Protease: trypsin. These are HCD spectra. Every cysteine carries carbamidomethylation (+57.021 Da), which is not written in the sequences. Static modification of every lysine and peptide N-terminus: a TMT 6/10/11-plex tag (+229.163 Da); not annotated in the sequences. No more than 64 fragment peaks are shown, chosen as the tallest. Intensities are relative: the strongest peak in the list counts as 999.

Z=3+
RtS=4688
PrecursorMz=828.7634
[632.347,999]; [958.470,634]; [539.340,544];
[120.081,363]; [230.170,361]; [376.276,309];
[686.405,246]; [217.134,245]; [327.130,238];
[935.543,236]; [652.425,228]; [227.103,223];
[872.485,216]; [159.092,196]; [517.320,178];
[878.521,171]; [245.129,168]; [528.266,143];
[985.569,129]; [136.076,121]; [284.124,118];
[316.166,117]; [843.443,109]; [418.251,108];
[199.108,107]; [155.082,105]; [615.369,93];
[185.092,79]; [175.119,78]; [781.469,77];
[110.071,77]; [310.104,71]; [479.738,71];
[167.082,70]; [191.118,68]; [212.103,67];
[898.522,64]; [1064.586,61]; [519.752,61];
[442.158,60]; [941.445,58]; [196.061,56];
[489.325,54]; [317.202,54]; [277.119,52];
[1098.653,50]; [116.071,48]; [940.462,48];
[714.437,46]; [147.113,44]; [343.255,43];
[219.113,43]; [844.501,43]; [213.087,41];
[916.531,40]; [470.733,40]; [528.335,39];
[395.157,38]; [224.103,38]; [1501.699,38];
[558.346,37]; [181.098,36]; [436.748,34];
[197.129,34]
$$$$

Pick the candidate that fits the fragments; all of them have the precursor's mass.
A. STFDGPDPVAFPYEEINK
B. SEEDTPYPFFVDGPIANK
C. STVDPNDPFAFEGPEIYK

C - STVDPNDPFAFEGPEIYK.

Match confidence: 99%
Matched peaks: 120.08 = F immonium; 136.08 = Y immonium; 155.08 = int. GP; 185.09 = int. DP-CO; 191.12 = int. FA-CO; 199.11 = int. PE-CO; 212.10 = int. PN; 213.09 = int. DP; 217.13 = int. PF-CO; 219.11 = int. FA; 227.10 = int. PE; 230.17 = intact tag; 245.13 = int. PF; 277.12 = int. FE; 284.12 = int. EGP; 316.17 = int. PFA; 317.20 = b1; 327.13 = int. DPN; 376.28 = y1; 418.25 = b2; 442.16 = int. DPND; 489.33 = a3; 517.32 = b3; 539.34 = y2; 632.35 = b4; 652.43 = y3; 781.47 = y4; 843.44 = b6; 878.52 = y5; 935.54 = y6; 940.46 = b7-H2O; 941.45 = b7-NH3; 958.47 = b7; 1064.59 = y7